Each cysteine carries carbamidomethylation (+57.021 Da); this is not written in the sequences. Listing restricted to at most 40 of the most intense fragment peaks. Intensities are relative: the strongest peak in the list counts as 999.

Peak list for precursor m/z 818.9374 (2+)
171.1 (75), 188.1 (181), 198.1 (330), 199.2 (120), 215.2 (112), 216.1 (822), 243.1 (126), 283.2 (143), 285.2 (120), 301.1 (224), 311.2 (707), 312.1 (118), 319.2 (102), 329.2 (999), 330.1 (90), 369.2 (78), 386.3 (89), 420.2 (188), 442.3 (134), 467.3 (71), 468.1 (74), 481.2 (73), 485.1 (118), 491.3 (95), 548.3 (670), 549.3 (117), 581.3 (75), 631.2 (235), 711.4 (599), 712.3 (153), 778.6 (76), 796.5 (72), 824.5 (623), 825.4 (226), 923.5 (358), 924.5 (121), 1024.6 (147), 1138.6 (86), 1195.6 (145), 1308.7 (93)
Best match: NTIIGNTVLYGATSGR (firm)
PTMs: none | Chemical formula: C70H117N21O24 | Precursor error: +1.4 ppm | Matched intensity: 82% | Cleavages seen: 12 of 15 | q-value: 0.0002 | Stretches of unproven order: N1-T2, S14-R16
Ions assigned:
188.1: a2
198.1: b2-H2O
215.2: y2-NH3
216.1: b2
301.1: a3 or y3-H2O
311.2: b3-H2O
319.2: y3
329.2: b3
420.2: y4
442.3: b4
481.2: b5-H2O
491.3: y5
548.3: y6
549.3: y6 iso1
711.4: y7
712.3: y7 iso1
796.5: b8-NH3
824.5: y8
825.4: y8 iso1
923.5: y9
924.5: y9 iso1
1024.6: y10
1138.6: y11
1195.6: y12
1308.7: y13

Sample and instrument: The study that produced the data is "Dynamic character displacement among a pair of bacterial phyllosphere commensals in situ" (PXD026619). Species listed for the study: Rhizobium sp. Leaf68 and Sphingomonas sp. Leaf257. Peptides were produced with trypsin as the protease. MS/MS on Orbitrap Fusion, fragmentation by HCD. MS2 resolution: low (0.5 m/z tolerance).